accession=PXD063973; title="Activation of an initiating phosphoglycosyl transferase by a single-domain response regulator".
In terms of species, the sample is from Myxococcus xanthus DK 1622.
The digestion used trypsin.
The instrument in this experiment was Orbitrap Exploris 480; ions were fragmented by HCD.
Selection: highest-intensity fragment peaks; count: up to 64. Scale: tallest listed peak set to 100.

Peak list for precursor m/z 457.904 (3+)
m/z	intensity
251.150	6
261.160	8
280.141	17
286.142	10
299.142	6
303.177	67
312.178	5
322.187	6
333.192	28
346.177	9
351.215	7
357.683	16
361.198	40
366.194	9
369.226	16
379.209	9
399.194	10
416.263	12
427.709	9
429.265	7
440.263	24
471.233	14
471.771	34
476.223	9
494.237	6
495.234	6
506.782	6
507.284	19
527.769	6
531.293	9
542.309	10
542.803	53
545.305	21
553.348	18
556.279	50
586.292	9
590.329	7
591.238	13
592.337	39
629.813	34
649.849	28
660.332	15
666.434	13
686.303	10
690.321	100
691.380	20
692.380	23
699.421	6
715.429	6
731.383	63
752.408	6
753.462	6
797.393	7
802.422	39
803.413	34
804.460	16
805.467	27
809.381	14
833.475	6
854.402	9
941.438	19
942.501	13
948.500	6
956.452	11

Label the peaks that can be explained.
261.160 b2, 303.177 y2, 399.194 y6 2+, 427.709 y7 2+, 471.233 y8 2+, 527.769 y9 2+, 531.293 y4, 556.279 y10 2+, 629.813 y11 2+, 660.332 y5, 797.393 y6, 854.402 y7, 941.438 y8

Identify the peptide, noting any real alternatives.
IFGLSGHELDQR, 0.98
Another precursor seems to contribute: ADVAAHITGTVWK, charge 3, m/z 456.91; its peaks: 286.142 b3, 333.192 y2, 590.329 y5, 691.380 y6, 804.460 y7